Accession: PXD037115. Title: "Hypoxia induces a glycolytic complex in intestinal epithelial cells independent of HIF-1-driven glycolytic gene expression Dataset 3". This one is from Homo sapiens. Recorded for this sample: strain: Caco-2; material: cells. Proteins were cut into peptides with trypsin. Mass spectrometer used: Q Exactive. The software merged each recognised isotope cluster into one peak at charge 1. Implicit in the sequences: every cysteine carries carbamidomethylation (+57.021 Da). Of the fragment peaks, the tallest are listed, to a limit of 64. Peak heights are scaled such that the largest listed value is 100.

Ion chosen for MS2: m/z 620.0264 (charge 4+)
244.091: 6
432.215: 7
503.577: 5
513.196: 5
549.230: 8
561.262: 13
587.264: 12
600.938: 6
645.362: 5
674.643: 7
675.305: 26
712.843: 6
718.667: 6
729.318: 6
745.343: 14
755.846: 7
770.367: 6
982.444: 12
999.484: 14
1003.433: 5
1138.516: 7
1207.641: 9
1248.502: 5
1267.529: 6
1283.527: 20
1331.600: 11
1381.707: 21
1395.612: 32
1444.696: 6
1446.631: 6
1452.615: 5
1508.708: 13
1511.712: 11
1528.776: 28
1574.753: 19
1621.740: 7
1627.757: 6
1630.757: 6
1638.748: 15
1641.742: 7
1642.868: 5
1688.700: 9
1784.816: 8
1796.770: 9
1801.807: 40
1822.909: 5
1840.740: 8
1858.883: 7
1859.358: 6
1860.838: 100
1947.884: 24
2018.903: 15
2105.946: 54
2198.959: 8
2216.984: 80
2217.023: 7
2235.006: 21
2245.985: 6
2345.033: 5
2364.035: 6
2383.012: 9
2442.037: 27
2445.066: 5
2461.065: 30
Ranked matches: unknown